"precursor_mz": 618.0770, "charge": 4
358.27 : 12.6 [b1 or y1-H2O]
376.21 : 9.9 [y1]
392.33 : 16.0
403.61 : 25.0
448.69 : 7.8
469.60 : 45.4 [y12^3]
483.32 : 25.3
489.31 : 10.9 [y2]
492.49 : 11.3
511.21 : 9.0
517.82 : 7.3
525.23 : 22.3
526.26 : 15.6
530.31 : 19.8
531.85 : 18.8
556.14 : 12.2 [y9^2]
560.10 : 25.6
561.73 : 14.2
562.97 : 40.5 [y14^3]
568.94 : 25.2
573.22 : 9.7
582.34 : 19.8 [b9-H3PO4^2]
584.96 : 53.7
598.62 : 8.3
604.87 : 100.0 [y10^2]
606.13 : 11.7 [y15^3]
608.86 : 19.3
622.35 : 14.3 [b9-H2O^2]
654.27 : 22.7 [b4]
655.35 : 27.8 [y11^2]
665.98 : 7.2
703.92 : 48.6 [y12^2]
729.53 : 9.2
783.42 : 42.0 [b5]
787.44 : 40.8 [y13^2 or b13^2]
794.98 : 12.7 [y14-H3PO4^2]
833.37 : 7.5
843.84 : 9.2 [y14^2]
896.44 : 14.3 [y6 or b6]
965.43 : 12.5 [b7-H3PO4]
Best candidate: [+229.1629]-QPAQELS[+79.9663]PTPGGTAHQALK[+229.1629] - very strong
Molecular formula: C99[13C]8H176N27[15N]2O35P; Precursor mass error: -1.7 ppm; Share of listed intensity explained: 59%; Cleavages seen: 8 of 18; From protein: Centrosomal protein of 131 kDa (CEP131, Q9UPN4); Protein positions: 375-393; Neutral mass: 2468.279 Da; Order not fixed by the main ion series: Q1-Q4, L6-S7, G11-A17

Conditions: The sample derives from Homo sapiens. The study examines how short (3 h) amino acid withdrawal remodels the phosphoproteome of cytosolic and nuclear fractions of HEK293T cells. Fractionated samples from fed and starved cells were combined by TMT labelling, enriched for phosphopeptides and split into high-pH fractions. Sample details: strain: HEK293T; material: cells; extract: phosphopeptide enrichment (Fe-NTA); fraction: 5. Enzyme used for proteolysis: trypsin. The measurements used Orbitrap Fusion Lumos as the mass spectrometer and CID for fragmentation. Expect fragment mass errors of up to 0.5 m/z.